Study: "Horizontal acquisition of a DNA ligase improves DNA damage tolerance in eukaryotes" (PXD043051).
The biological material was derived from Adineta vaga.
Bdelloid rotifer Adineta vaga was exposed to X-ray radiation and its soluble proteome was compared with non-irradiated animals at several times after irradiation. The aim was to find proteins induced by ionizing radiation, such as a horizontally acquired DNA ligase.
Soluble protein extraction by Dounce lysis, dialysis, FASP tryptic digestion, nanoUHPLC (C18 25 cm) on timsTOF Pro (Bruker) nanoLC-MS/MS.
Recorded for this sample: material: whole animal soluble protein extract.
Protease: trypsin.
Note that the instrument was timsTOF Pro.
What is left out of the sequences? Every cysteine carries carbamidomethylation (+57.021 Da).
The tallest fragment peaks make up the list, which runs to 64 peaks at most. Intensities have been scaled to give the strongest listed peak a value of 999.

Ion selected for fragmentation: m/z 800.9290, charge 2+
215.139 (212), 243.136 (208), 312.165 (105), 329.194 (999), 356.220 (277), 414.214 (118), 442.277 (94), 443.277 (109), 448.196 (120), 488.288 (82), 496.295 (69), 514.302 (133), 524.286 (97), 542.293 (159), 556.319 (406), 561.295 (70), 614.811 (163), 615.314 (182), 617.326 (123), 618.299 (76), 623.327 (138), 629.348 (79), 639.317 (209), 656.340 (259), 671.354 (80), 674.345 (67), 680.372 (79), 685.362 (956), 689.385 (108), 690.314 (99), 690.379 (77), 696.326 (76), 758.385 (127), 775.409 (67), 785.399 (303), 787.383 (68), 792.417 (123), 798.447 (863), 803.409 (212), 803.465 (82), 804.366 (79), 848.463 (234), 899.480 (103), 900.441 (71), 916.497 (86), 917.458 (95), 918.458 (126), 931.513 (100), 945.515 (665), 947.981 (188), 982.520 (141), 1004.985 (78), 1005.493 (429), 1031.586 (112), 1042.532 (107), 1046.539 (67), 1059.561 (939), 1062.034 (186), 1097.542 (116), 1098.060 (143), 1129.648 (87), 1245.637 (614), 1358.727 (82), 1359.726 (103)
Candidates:
* ELLWNFLENIPGR | 0.99
Mods: none | Formula: C75H113N19O20 | Precursor mass error: +1.6 ppm | Cleavages seen: 9 of 12 | Observed mass: 1599.843 Da | Order taken from the database: E1-L2, P11-R13
Assigned peaks:
215.139 212 a(2)
243.136 208 b(2)
312.165 105 y(3)-NH3
329.194 999 y(3)
356.220 277 b(3)
414.214 118 int(LWN)
442.277 94 y(4)
443.277 109 unassigned
448.196 120 int(WNF)
488.288 82 unassigned
496.295 69 unassigned
514.302 133 a(4)
524.286 97 b(4)-H2O
542.293 159 b(4)
556.319 406 y(5)
561.295 70 unassigned
614.811 163 y(10)-NH3++
615.314 182 y(10)-NH3++ isotope
617.326 123 unassigned
618.299 76 unassigned
623.327 138 y(10)++
629.348 79 unassigned
639.317 209 b(5)-NH3
656.340 259 b(5)
671.354 80 y(11)-NH3++
674.345 67 unassigned
680.372 79 unassigned
685.362 956 y(6)
689.385 108 unassigned
690.314 99 unassigned
690.379 77 unassigned
696.326 76 unassigned
758.385 127 unassigned
775.409 67 a(6)
785.399 303 b(6)-H2O
787.383 68 unassigned
792.417 123 p-NH3++
798.447 863 y(7)
803.409 212 b(6)
803.465 82 unassigned
804.366 79 unassigned
848.463 234 unassigned
899.480 103 unassigned
900.441 71 unassigned
916.497 86 b(7)
917.458 95 unassigned
918.458 126 unassigned
931.513 100 unassigned
945.515 665 y(8)
947.981 188 unassigned
982.520 141 unassigned
1004.985 78 unassigned
1005.493 429 unassigned
1031.586 112 unassigned
1042.532 107 y(9)-NH3
1046.539 67 unassigned
1059.561 939 y(9)
1062.034 186 unassigned
1097.542 116 unassigned
1098.060 143 unassigned
1129.648 87 unassigned
1245.637 614 y(10)
1358.727 82 y(11)
1359.726 103 y(11) isotope